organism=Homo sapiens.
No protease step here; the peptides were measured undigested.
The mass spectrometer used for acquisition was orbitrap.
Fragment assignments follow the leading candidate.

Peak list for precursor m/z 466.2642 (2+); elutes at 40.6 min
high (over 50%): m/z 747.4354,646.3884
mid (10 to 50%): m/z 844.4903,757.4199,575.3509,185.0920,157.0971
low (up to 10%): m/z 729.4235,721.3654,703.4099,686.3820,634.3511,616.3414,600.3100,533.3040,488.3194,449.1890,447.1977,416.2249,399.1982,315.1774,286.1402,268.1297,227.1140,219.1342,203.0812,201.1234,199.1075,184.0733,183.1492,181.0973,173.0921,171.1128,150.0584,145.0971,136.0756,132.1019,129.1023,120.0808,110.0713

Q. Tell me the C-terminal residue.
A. L/I, leucine or isoleucine.

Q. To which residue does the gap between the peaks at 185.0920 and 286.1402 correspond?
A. The difference is 101.0482, which corresponds to threonine (T), residue mass 101.0477.

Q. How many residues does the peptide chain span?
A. Its length is 9 residues.

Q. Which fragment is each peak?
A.
132.10  y1
145.10  int(TA-CO)
157.10  a2
171.11  int(PT-CO)
173.09  int(TA)
181.10  int(PT-H2O)
185.09  b2
199.11  int(PT)
201.12  y2-H2O
219.13  y2
268.13  b3-H2O
286.14  b3
315.18  int(ASR)
416.22  int(TASR)
488.32  y4
575.35  y5
600.31  b6
646.39  y6
729.42  y7-H2O
747.44  y7
844.49  y8

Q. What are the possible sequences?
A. SPTASRISL (confidence 0.99)

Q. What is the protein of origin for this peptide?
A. SAM and SH3 domain-containing protein 1 (SASH1, O94885), residues 442 to 450.

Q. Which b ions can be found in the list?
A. b2, b3 and b6.

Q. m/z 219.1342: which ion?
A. m/z: 219.1342 | Ion: y2 | Description: the last 2 residues (SL), charge 1+

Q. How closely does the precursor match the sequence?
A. Calculated m/z 466.2640 implies an error of +0.4 ppm.